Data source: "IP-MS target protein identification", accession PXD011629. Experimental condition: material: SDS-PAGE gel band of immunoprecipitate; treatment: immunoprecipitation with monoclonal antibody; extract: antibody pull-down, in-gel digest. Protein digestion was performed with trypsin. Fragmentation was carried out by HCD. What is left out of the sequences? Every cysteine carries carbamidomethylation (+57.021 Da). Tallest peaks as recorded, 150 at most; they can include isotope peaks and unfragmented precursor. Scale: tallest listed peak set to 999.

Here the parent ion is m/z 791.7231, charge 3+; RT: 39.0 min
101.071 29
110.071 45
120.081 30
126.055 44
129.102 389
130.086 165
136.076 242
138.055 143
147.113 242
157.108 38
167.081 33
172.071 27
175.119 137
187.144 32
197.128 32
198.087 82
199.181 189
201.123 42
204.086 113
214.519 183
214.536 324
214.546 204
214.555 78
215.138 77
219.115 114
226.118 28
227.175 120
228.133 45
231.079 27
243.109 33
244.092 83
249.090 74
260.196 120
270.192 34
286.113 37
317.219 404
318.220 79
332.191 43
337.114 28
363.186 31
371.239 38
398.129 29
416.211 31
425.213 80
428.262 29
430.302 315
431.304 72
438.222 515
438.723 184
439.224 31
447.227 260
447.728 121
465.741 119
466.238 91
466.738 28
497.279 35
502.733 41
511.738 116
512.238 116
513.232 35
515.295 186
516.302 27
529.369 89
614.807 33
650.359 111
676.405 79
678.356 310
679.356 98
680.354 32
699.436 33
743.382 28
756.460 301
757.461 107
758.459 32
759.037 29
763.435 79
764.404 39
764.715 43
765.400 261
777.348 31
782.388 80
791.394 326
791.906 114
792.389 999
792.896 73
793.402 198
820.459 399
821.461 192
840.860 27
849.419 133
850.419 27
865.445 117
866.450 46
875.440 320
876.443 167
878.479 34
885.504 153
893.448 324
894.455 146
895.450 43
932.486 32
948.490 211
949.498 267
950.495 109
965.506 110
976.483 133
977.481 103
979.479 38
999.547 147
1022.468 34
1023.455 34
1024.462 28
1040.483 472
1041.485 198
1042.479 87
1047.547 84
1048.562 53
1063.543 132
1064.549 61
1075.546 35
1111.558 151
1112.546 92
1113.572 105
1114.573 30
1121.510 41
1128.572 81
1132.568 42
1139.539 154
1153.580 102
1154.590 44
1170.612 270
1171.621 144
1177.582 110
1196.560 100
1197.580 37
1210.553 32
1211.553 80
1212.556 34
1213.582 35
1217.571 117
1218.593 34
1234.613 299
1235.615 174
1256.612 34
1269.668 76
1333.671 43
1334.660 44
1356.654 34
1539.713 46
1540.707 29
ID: RLTGSYNTM(ox)VGNNEGSM(ox)VLGLK
Posterior probability: 0.90
Also possible: RLTGSYNTM(ox)VGNNEGSM(ox)VLGIK 0.05
Mods: oxidation on M9 and oxidation on M17
Molecular formula: C98H165N29O35S2
Calculated mass: 2372.1464 Da
Fragment assignments for the leading candidate:
y1-H2O: 129.102
y1-NH3: 130.086
imm Y: 136.076
y1: 147.113
internal GN: 172.071
internal LT-CO: 187.144
internal LT-H2O: 197.128
internal LT: 215.138
internal TM(ox)-H2O: 231.079
internal NE: 244.092
internal TM(ox): 249.090
y2: 260.196
b2: 270.192
internal GNN: 286.113
y3: 317.219
y3 13C: 318.220
b3: 371.239
b4: 428.262
y4: 430.302
y4 13C: 431.304
b8-H2O++: 438.222
b8-H2O++ 13C: 438.723
b8-H2O++ 13C2: 439.224
b8++: 447.227
b8++ 13C: 447.728
b5-H2O: 497.279
b9-H2O++: 511.738
b9-H2O++ 13C: 512.238
b5: 515.295
b5 13C: 516.302
y5: 529.369
a6: 650.359
y6: 676.405
b6: 678.356
b6 13C: 679.356
b6 13C2: 680.354
y7-CH4SO: 699.436
y8-CH4SO: 756.460
y8-CH4SO 13C: 757.461
y8-CH4SO 13C2: 758.459
y7: 763.435
b14++: 777.348
y15-H2O++: 782.388
y8: 820.459
y8 13C: 821.461
b16-NH3++: 840.860
a8: 865.445
a8 13C: 866.450
b8-H2O: 875.440
b8-H2O 13C: 876.443
y9-CH4SO: 885.504
b8: 893.448
b8 13C: 894.455
b8 13C2: 895.450
y9-NH3: 932.486
y9: 949.498
y9 13C: 950.495
b9-CH4SO: 976.483
b9-CH4SO 13C: 977.481
y10-CH4SO: 999.547
b9-H2O: 1022.468
b9-NH3: 1023.455
b9-NH3 13C: 1024.462
b9: 1040.483
b9 13C: 1041.485
b9 13C2: 1042.479
y10: 1063.543
y10 13C: 1064.549
b10-CH4SO: 1075.546
a10: 1111.558
b11-CH4SO: 1132.568
b10: 1139.539
y12-CH4SO: 1170.612
y12-CH4SO 13C: 1171.621
y11: 1177.582
b11: 1196.560
y12-NH3: 1217.571
y12: 1234.613
y12 13C: 1235.615
y13: 1333.671